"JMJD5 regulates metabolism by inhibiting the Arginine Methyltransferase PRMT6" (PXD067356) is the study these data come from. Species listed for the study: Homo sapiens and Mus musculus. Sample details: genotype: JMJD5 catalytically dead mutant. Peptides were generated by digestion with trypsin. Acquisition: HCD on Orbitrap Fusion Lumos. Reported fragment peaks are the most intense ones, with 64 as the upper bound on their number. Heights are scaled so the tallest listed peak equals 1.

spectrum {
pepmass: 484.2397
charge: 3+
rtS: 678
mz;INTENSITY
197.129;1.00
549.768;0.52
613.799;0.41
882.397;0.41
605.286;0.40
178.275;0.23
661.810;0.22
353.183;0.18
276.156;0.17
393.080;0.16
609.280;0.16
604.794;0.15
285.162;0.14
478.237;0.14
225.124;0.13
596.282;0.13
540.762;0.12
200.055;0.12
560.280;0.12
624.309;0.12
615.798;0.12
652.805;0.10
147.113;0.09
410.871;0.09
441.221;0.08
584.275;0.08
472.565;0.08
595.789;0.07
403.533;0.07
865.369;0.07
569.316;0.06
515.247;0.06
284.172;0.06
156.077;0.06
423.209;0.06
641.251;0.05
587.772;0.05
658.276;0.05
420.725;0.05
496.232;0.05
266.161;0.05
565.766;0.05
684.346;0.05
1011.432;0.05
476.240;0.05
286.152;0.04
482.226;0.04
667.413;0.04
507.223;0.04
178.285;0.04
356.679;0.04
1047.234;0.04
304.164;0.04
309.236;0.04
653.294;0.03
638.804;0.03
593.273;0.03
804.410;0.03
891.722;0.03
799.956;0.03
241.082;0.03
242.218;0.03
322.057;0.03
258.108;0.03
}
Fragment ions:
a2 197.129
y8²⁺ 549.768
y9²⁺ 613.799
b7 882.397
y9-NH3²⁺ 605.286
b3 353.183
y4-H2O²⁺ 276.156
y9-H2O²⁺ 604.794
y4²⁺ 285.162
precursor-H2O³⁺ 478.237
b2 225.124
y8-H2O²⁺ 540.762
b10²⁺ 652.805
y1 147.113
b9²⁺ 584.275
b7-NH3 865.369
y4 569.316
y2 284.172
internal-ERH 423.209
y6²⁺ 420.725
y2-H2O 266.161
y5 684.346
b8 1011.432
y7-H2O²⁺ 476.240
internal-ER 286.152
b4 482.226
internal-QE 258.108
Leading candidate: [Gln->pyro-Glu]-QIQEERDERHK
Confidence: 99%
Elemental formula: C59H95N21O22
Theoretical neutral mass: 1449.6961 Da
Error: +0.8 ppm
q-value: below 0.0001
Neutral mass: 1449.697 Da